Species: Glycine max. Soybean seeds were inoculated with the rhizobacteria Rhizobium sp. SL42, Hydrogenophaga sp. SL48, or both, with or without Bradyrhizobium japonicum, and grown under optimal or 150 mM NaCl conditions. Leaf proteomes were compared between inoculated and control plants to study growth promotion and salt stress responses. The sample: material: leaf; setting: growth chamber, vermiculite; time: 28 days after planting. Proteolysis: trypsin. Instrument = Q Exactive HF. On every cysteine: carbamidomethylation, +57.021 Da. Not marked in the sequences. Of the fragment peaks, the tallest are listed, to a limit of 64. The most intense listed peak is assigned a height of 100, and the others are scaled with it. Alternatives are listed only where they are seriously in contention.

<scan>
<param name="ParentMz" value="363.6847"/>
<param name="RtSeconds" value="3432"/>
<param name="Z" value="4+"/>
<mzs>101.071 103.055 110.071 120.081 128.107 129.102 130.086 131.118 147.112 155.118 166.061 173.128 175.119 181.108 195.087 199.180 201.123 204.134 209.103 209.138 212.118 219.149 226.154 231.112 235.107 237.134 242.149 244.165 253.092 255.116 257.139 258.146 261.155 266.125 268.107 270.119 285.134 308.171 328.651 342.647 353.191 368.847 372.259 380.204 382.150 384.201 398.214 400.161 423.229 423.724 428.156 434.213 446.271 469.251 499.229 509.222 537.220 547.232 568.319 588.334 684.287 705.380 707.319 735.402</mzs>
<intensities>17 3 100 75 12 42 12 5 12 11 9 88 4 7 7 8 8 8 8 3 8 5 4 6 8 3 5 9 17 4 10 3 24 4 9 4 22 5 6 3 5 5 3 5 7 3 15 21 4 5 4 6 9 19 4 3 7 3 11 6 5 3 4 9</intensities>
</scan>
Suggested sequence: TVFHDFHVAHGGK (0.99)
Modifications: none
Calculated mass: 1450.7106 Da
Precursor error: -0.6 ppm
Explained intensity: 73%
Bond coverage: 9 of 12
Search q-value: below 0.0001
Precursor neutral mass: 1450.710 Da
Order not shown by the fragments: T1-V2, H4-F6
Explained peaks: {"147.112": "y1", "204.134": "y2", "261.155": "y3", "398.214": "y4", "469.251": "y5", "568.319": "y6", "705.380": "y7", "353.191": "y7++", "368.847": "y10+++", "201.123": "b2", "129.102": "y1-H2O", "130.086": "y1-NH3", "380.204": "y4-H2O", "173.128": "a2", "181.108": "int. AH-CO", "195.087": "int. HG", "209.103": "int. AH", "209.138": "int. HV-CO", "237.134": "int. HV", "253.092": "int. HD", "257.139": "int. FH-CO", "266.125": "int. AHG", "285.134": "int. FH", "308.171": "int. HVA", "384.201": "int. VFH", "400.161": "int. FHD", "499.229": "int. VFHD", "537.220": "int. HDFH", "547.232": "int. FHDF", "110.071": "imm(H)", "120.081": "imm(F)"}